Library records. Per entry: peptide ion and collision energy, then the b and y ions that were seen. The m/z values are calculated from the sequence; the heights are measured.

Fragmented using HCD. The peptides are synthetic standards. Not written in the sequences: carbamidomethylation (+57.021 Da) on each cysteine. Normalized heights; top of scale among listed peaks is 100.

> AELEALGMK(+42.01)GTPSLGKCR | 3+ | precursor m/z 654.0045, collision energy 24
201.087 27 b2
314.171 18 b3
409.221 5 y7++
443.214 8 b4
488.256 6 y9++
514.251 11 b5
520.266 1 y4
573.308 11 y10++
627.335 7 b6
638.829 8 y11++
667.339 100 y12++
723.881 52 y13++
759.400 68 y14++
817.435 12 y7
823.921 67 y15++
880.463 65 y16++
918.483 2 y8
944.985 2 y17++
975.504 8 y9

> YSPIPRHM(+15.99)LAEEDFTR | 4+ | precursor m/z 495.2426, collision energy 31
175.119 18 y1
212.121 6 y3++
251.103 33 b2
276.167 37 y2
371.195 1 b9+++
423.235 56 y3
490.738 3 y8++
499.747 6 b8++
506.577 4 y12+++
538.262 52 y4
556.289 6 b9++
576.623 8 y14+++
591.808 4 b10++
605.633 3 y15+++
656.329 6 b11++
667.305 33 y5
710.836 3 y11++
759.362 100 y12++
796.347 29 y6
815.904 6 y13++
867.384 13 y7
980.468 9 y8

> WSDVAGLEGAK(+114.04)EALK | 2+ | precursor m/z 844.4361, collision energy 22
147.113 15 y1
260.197 9 y2
274.119 6 b2
331.234 8 y3
389.146 29 b3
460.277 11 y4
488.214 26 b4
559.251 31 b5
600.833 4 y11++
616.273 5 b6
650.367 14 y12++
702.414 11 y5
707.880 36 y13++
729.357 21 b7
751.396 13 y14++
773.452 7 y6
830.473 59 y7
858.399 28 b8
959.516 66 y8
986.458 7 b10
1072.600 24 y9
1129.621 100 y10
1200.658 90 y11
1228.596 10 b11
1299.727 13 y12
1357.638 6 b12
1414.754 6 y13
1428.675 6 b13
1541.759 10 b14

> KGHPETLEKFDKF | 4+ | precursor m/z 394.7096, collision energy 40
166.086 100 y1
186.124 17 b2
275.143 17 b5++
294.181 100 y2
323.183 75 b3
325.666 17 b6++
409.208 75 y3
556.277 33 y4
650.326 17 b6
684.372 17 y5

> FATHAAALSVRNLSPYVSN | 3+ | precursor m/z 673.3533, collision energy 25
133.061 40 y1
220.093 84 y2
319.161 9 y3
457.219 4 b4
528.257 8 b5
563.312 2 b11++
579.277 16 y5
599.294 5 b6
620.333 5 b12++
666.309 3 y6
670.331 6 b7
676.875 21 b13++
720.391 88 b14++
768.918 10 b15++
783.415 5 b8
850.449 100 b16++
870.447 2 b9
899.984 73 b17++
900.474 61 y17++
943.500 25 b18++
1352.743 2 b13
1439.775 5 b14

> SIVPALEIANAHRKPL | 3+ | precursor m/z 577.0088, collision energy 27
201.123 35 b2
229.155 4 y2
300.192 8 b3
357.250 1 y3
510.309 13 y9++
513.351 2 y4
574.830 3 y10++
631.372 7 y11++
650.410 1 y5
666.891 8 y12++
715.417 100 y13++
764.952 30 y14++
835.490 1 y7
906.527 2 y8

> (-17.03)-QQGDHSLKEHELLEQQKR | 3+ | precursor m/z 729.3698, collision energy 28
175.119 45 y1
240.098 9 b2
297.119 5 b3
303.214 10 y2
431.272 11 y3
457.775 9 y7++
522.296 11 y8++
549.205 30 b5
559.331 34 y4
572.263 48 b10++
590.825 46 y9++
636.237 18 b6
636.784 100 b11++
655.347 14 y10++
688.374 72 y5
693.326 90 b12++
719.394 22 y11++
749.321 14 b7
749.868 54 b13++
775.936 24 y12++
801.458 80 y6
814.389 23 b14++
819.452 53 y13++
877.416 13 b8
878.418 10 b15++
887.982 19 y14++
914.542 70 y7
942.448 13 b16++
974.006 5 y16++
1006.495 23 b17++
1043.584 42 y8
1143.518 4 b10